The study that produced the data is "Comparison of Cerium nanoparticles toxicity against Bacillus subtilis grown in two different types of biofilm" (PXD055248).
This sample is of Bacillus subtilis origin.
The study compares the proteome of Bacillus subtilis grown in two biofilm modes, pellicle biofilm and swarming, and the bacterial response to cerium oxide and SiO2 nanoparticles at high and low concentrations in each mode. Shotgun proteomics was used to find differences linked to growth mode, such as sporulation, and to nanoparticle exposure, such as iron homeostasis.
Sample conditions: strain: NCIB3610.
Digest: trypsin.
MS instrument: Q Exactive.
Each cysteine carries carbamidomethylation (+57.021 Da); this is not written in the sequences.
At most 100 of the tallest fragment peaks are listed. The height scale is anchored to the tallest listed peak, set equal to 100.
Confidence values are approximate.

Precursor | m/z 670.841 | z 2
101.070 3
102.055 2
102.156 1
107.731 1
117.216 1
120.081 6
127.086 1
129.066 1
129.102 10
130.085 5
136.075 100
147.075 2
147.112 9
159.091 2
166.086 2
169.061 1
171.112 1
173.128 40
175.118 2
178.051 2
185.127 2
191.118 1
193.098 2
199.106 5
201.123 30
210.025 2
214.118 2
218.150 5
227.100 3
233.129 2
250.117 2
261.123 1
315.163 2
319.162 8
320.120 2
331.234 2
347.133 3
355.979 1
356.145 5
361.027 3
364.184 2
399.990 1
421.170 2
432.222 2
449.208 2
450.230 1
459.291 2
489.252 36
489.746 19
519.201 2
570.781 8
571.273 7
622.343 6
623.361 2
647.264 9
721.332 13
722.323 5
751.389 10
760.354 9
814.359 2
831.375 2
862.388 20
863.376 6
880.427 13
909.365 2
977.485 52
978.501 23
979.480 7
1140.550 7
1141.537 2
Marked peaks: 147.11 (y1 +K), 218.15 (y2 +A), 331.23 (y3 +I), 459.29 (y4 +Q), 751.39 (y6 +EY), 880.43 (y7 +E), 977.49 (y8 +P), 489.25 (y8++), 1140.55 (y9 +Y), 570.78 (y9++), 201.12 (b2 +SL), 364.18 (b3 +Y), 129.10 (y1-H2O), 130.09 (y1-NH3), 173.13 (a2), 185.13 (internal-IA), 199.11 (internal-PE-CO), 227.10 (internal-PE), 233.13 (internal-YP-CO), 261.12 (internal-YP), 356.15 (internal-PEE), 421.17 (internal-EYQ), 647.26 (internal-PEEYQ), 760.35 (internal-PEEYQI), 101.07 (imm(Q)), 102.06 (imm(E)), 136.08 (imm(Y))
Peptide call: SLYPEEYQIAK
Est. probability: 0.99
PTMs: none; Molecular formula: C62H93N13O20; Monoisotopic mass: 1339.6660 Da; Backbone bonds with an ion: 8 of 10; Organism: Bacillus subtilis; Peptide ends: one end was not made by the enzyme; Stretches of unproven order: S1-L2, E6-Y7